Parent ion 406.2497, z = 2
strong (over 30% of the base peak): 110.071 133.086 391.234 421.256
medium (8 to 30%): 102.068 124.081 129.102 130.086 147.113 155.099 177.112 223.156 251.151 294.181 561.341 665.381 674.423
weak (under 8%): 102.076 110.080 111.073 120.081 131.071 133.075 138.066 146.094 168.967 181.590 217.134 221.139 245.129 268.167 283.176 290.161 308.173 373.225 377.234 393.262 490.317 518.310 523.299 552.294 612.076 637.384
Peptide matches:
1. HLGLPFK | good, 90%
Elemental formula: C40H62N10O8; Calculated monoisotopic mass: 810.4752 Da; Matched intensity: 57%; Backbone bonds with an ion: 6 of 6; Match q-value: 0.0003; Specificity: one end was not made by the enzyme; Residues the ladder does not order: none
Fragment annotation:
110.071  Imm-H
111.073  Imm-H M+1
120.081  Imm-F
129.102  y1-H2O
130.086  y1-NH3
147.113  y1
217.134  int. PF-CO
223.156  a2
245.129  int. PF
251.151  b2
268.167  int. GLP
290.161  b3-H2O
294.181  y2
308.173  b3
373.225  y3-H2O
391.234  y3
393.262  a4
421.256  b4
490.317  a5
518.310  b5
561.341  y5
637.384  a6
665.381  b6
674.423  y6

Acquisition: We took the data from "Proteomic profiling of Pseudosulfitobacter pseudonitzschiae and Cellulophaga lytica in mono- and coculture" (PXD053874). Species in the dataset: Cellulophaga lytica and Pseudosulfitobacter pseudonitzschiae. Experimental condition: material: cells from agar colonies; medium: RMAR agar (1.2% agar). enzyme=trypsin. How were the spectra acquired? On Orbitrap Exploris 480, using HCD.